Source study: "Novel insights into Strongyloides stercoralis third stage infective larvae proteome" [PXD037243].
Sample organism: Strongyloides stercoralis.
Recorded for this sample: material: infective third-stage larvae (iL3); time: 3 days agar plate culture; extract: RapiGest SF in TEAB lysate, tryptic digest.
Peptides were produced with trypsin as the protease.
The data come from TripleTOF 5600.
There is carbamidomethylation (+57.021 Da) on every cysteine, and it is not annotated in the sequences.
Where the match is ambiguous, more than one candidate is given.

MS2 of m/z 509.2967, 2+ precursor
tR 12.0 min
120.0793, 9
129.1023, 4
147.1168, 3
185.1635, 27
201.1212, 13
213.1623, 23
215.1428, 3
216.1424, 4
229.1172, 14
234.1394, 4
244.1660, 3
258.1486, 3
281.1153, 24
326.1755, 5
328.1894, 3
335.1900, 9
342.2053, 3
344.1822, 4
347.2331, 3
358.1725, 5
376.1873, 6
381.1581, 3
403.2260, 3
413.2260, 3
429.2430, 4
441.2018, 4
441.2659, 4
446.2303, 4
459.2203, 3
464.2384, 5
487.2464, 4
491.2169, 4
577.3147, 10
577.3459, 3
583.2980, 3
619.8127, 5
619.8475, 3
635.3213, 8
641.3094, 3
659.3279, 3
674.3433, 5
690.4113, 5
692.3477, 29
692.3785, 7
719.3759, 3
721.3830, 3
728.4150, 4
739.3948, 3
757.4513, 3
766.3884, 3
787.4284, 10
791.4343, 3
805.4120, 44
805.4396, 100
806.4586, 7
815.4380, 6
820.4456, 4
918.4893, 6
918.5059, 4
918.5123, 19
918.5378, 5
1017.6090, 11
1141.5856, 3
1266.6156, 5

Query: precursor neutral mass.
M = (m/z − 1.00728) × 2 = 1016.579 Da.

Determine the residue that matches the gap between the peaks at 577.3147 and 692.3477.
The gap is 115.0330, which matches aspartate (D), residue mass 115.0269.

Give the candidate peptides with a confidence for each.
* VLLDIETSK, probability 99%

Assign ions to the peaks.
y1-H2O+ at 129.1023, a2+ at 185.1635, b2+ at 213.1623, internal LD at 229.1172, y3+ at 335.1900, internal LLD at 342.2053, internal IET at 344.1822, y7++ at 403.2260, b4+ at 441.2659, y4-H2O+ at 446.2303, y4+ at 464.2384, y5+ at 577.3147, y6-H2O+ at 674.3433, y6+ at 692.3477, y7-H2O+ at 787.4284, y7+ at 805.4396, y8+ at 918.5123

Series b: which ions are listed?
b2 and b4.